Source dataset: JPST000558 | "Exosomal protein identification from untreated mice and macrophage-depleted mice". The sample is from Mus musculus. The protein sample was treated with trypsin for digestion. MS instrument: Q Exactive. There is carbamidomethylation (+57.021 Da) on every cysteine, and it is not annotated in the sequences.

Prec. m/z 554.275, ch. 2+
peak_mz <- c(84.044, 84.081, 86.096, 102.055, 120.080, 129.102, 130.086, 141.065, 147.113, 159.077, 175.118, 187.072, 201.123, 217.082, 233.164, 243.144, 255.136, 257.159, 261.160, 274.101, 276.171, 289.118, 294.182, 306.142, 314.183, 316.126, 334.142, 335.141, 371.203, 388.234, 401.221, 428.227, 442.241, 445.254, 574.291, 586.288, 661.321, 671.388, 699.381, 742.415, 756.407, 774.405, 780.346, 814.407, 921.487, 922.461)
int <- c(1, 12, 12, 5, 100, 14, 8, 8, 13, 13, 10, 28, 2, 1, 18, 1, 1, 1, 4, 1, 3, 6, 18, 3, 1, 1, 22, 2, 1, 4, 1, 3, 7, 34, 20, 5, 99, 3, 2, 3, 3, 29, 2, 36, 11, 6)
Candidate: GEFLSEGGGVR
ID confidence: 0.99
Chemical formula: C47H74N14O17; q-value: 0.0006; Protein match: Fibrinogen alpha chain (Fga, E9PV24); Location: 26-36; Organism: Mus musculus
Peak annotations:
imm(E-H2O) 84.044
imm(L/I) 86.096
imm(E) 102.055
imm(F) 120.080
a2 159.077
y1 175.118
b2 187.072
LS internal 201.123
SE internal 217.082
FL-CO internal 233.164
y2-NH3 257.159
FL internal 261.160
SEG internal 274.101
a3 306.142
y3-NH3 314.183
b3-H2O 316.126
b3 334.142
y4-NH3 371.203
y4 388.234
y5-NH3 428.227
y5 445.254
y6 574.291
y7 661.321
y8-H2O 756.407
y8 774.405
y9 921.487